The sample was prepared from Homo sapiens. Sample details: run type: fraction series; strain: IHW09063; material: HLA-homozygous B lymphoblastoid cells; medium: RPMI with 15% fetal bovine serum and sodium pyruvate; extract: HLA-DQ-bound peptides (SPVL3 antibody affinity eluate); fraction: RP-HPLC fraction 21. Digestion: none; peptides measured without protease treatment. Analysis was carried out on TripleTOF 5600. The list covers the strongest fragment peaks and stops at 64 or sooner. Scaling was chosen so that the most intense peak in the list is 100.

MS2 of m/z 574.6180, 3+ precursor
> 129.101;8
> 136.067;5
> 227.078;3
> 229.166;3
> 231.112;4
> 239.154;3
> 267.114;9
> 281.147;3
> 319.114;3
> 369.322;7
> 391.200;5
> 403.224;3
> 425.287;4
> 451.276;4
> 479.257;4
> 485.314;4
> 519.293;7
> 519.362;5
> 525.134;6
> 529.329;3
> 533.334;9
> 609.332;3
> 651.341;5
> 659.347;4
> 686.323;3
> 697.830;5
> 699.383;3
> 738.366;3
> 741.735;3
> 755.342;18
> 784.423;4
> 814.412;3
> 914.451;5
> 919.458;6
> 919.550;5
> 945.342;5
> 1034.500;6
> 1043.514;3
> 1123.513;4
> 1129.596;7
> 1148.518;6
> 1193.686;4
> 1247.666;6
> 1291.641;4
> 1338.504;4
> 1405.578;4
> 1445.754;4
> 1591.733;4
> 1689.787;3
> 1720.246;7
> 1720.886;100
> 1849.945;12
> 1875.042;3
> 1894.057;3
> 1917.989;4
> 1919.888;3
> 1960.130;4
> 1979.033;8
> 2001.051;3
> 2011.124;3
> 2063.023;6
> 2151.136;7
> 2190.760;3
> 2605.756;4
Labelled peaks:
m/z 519.293: y4
m/z 919.458: y8
m/z 1034.500: y9 +D
m/z 1148.518: y10 +N
m/z 697.830: y12^2+ +M(ox)V
m/z 755.342: y13^2+ +D
m/z 129.101: y1-18
m/z 1591.733: y14-17
Sequence: LVDM(ox)VNDGVEDLRCK
Confidence in the match: fairly high
Mods: oxidation on M4
Backbone bonds with an ion: 6 of 14
Protein match: Glutathione S-transferase P (GSTP1, P09211)
Residues: 89-103
Species: Homo sapiens
Precursor neutral mass: 1720.832 Da